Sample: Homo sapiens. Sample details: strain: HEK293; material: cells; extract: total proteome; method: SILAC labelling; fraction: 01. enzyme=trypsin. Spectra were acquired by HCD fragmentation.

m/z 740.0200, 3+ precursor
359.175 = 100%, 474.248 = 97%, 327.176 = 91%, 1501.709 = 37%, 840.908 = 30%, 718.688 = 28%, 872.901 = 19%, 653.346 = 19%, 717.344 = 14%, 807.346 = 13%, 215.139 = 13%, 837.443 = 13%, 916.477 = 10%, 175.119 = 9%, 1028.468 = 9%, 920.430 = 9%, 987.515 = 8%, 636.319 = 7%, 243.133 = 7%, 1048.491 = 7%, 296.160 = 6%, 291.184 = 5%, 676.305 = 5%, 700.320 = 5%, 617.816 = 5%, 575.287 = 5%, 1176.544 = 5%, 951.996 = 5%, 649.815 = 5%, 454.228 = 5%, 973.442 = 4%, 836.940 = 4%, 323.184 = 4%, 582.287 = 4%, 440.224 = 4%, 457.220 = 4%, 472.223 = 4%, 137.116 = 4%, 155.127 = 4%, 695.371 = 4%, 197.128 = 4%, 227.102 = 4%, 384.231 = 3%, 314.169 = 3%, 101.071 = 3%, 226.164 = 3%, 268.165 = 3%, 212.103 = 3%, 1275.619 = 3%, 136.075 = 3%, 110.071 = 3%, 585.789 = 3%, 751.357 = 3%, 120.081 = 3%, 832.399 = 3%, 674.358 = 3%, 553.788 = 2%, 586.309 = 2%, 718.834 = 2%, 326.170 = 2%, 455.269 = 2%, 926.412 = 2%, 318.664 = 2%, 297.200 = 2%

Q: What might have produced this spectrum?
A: RRAM(+15.99)ADPEVQQIMSDPAMR
Confidence in the match: 0.99

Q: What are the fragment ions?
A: 175.119 y1; 474.248 y4; 676.305 y6; 807.346 y7; 920.430 y8; 1048.491 y9; 1176.544 y10; 1275.619 y11; 1501.709 y13; 751.357 y13^2+; 717.344 b6; 359.175 b6^2+; 472.223 b8^2+; 585.789 b10^2+; 649.815 b11^2+; 872.901 b15^2+; 457.220 y4-NH3; 653.346 b6-CH4SO; 700.320 b6-NH3; 926.412 b8-NH3; 718.688 precursor-CH4SO^3+; 227.102 PE internal; 326.170 PEV internal; 454.228 PEVQ internal; 582.287 PEVQQ internal; 695.371 PEVQQI internal; 101.071 immonium Q

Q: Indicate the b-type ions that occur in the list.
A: b6, b8, b10, b11 and b15.

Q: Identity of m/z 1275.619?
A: Peak m/z 1275.619 -> y11: the last 11 residues (VQQIMSDPAMR), charge 1+.

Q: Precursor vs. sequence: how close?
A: The error is -3.2 ppm relative to the theoretical m/z of 740.0224.